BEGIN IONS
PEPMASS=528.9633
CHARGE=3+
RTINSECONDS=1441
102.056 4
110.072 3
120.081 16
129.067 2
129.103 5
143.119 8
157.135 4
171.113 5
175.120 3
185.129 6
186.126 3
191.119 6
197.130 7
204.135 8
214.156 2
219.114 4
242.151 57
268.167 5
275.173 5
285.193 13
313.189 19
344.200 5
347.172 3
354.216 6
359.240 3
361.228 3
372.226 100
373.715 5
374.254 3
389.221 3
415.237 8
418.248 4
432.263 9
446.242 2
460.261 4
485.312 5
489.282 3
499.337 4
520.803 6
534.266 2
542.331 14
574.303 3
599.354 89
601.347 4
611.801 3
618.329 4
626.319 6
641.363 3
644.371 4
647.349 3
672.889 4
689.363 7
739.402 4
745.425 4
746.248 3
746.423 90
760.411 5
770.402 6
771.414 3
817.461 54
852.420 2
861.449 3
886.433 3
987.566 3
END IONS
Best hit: KGEPVDITTDGLLAR 90%
Modified residues: none | Backbone bonds with an ion: 7 of 14 | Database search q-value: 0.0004 | Protein match: Peptide deformylase (def, A0A8S0WHK3) | Location: 113-127 | Organism: Acididesulfobacillus acetoxydans | Measured neutral mass: 1583.868 Da | Order not shown by the fragments: K1-G2, E3-D6, D10-L12, L13-A14
Peak labels: 102.056 is immonium E; 175.120 is y1; 186.126 is b2; 359.240 is y3; 626.319 is b6; 644.371 is y6; 739.402 is b7; 745.425 is y7
Likely co-fragmented peptide: AGLAFGGIPAGK (2+, m/z 529.81): 129.067 is b2; 204.135 is y2; 242.151 is b3; 275.173 is y3; 313.189 is b4; 372.226 is y4; 460.261 is b5; 485.312 is y5; 542.331 is y6; 574.303 is b7; 599.354 is y7; 746.423 is y8; 817.461 is y9; 987.566 is y11

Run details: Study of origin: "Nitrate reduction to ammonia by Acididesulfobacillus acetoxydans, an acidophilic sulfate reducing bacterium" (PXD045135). Organism(s): Acididesulfobacillus acetoxydans. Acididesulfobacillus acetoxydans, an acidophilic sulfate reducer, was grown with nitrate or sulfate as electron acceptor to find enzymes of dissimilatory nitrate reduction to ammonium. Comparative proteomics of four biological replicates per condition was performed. Sample conditions: strain: DSM 29876; material: cells; medium: anoxic basal medium with glycerol and yeast extract; time: mid-exponential phase; treatment: nitrate as electron acceptor (20 mM nitrate). Cleavage enzyme: trypsin. Fragment spectra were generated by HCD and measured on Orbitrap Exploris 480.